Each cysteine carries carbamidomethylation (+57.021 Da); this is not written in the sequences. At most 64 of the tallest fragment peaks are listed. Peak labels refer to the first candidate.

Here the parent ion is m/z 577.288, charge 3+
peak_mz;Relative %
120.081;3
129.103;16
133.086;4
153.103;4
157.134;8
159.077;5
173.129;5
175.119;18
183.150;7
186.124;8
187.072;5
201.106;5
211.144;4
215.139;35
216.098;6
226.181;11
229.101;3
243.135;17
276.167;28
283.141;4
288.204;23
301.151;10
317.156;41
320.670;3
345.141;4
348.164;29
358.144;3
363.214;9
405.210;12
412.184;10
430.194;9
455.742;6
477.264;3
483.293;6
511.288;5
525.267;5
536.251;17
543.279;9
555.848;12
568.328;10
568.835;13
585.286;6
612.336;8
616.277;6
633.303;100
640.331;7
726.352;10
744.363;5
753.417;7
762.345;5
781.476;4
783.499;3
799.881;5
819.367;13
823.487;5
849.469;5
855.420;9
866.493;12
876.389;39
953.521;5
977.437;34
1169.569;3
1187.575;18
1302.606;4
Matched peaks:
m/z 175.12: y1 +R
m/z 276.17: y2 +T
m/z 405.21: y3 +E
m/z 536.25: y4 +M
m/z 633.30: y5 +P
m/z 317.16: y5++
m/z 762.35: y6 +E
m/z 819.37: y7 +G
m/z 876.39: y8 +G
m/z 977.44: y9 +T
m/z 1187.58: y11 +PL
m/z 1302.61: y12 +D
m/z 744.36: y14++ +GK
m/z 243.14: b2 +IE
m/z 543.28: b5 +GKD
m/z 640.33: b6 +P
m/z 320.67: b6++
m/z 753.42: b7 +L
m/z 616.28: y5-NH3
m/z 1169.57: y11-H2O
m/z 585.29: y11-H2O++
m/z 799.88: y15-H2O++
m/z 525.27: b5-H2O
m/z 215.14: a2
m/z 612.34: a6
m/z 159.08: internal TG
m/z 183.15: internal PL-CO
m/z 186.12: internal GK
m/z 187.07: internal EG
m/z 201.11: internal PM-CO
m/z 211.14: internal PL
m/z 216.10: internal TGG
m/z 229.10: internal PM
m/z 301.15: internal GKD
m/z 345.14: internal TGGE
m/z 358.14: internal EPM
m/z 430.19: internal EGKD
Peptide candidates:
1. IEGKDPLTGGEPMETR - 99%
Mods: none
Elemental formula: C72H120N20O27S
Monoisotopic mass: 1728.8352 Da
Share of listed intensity explained: 68%
Cleavages seen: 13 of 15
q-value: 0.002
Observed mass: 1728.842 Da

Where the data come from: Sample organism: Candidatus Nitrospira inopinata. Cells lysed in urea/thiourea, reduced with DTT, alkylated with iodoacetamide, trypsin digested, desalted on C18 ZipTips; nanoLC-MS on Q Exactive HF, Orbitrap MS 350-1550 m/z at 120,000 resolution. Protein cleavage by trypsin. Peptides were fragmented with HCD and the spectra were recorded on Q Exactive HF.